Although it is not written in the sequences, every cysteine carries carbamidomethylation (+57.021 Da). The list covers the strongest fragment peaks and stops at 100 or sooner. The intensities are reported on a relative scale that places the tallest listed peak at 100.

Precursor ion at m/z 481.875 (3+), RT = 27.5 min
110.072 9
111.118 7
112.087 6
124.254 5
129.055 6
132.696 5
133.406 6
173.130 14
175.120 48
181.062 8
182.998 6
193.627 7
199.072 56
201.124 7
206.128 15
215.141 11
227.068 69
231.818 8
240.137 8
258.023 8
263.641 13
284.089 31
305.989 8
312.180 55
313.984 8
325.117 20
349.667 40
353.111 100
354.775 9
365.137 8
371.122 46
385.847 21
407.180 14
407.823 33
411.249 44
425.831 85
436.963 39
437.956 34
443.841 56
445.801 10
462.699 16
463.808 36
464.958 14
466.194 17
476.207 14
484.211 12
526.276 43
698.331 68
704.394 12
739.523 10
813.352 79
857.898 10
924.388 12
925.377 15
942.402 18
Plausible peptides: {"[Acetyl]-SDGSLEDGDDVHR": "very high"}
Modifications: acetylation on the N-terminus
Molecular formula: C56H86N18O27
Monoisotopic mass: 1442.5910 Da
Matched intensity: 50%
Bond coverage: 7 of 12
Source protein: Serine incorporator 1 (SERINC1, Q9NRX5)
Protein's organism: Homo sapiens
Identified fragments:
110.072	Imm-H
112.087	Imm-R-NH3
173.130	internal-SL-CO
175.120	y1
201.124	internal-SL
206.128	y3(2+)
227.068	b2-H2O
263.641	y4(2+)
284.089	b3-H2O
312.180	y2
349.667	y6(2+)
371.122	b4-H2O
407.180	y7(2+)
411.249	y3
462.699	y8-H2O(2+)
484.211	b5-H2O
526.276	y4
698.331	y6
813.352	y7
924.388	y8-H2O
925.377	y8-NH3
942.402	y8

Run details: The sample material stems from Homo sapiens. Proteolytic enzyme: trypsin. Peptide fragmentation: HCD.